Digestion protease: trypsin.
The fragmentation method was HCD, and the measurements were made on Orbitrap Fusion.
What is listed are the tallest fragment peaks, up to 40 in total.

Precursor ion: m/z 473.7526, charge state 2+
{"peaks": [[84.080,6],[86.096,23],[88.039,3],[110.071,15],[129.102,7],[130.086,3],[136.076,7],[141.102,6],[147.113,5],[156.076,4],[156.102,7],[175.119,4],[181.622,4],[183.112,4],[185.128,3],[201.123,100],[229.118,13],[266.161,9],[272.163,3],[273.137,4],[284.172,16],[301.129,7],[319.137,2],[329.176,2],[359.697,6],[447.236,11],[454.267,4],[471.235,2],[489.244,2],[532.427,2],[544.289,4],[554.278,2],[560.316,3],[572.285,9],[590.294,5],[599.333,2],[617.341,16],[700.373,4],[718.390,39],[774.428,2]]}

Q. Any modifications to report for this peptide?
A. No, there is none to report.

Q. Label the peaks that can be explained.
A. 147.113 (y1 +K), 284.172 (y2 +H), 447.236 (y3 +Y), 560.316 (y4 +I), 617.341 (y5 +G), 718.390 (y6 +T), 359.697 (y6²⁺), 229.118 (b2 +DI), 129.102 (y1-H2O), 130.086 (y1-NH3), 266.161 (y2-H2O), 700.373 (y6-H2O), 88.039 (a1), 201.123 (a2), 272.163 (internal ITG), 273.137 (internal YH-CO), 301.129 (internal YH), 471.235 (internal GIYH), 84.080 (imm(K-NH3)), 86.096 (imm(L/I)), 110.071 (imm(H)), 136.076 (imm(Y))

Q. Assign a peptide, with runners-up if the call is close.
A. DITGIYHK - 99%

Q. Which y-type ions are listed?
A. y1, y2, y3, y4, y5 and y6.

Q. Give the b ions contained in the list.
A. b2.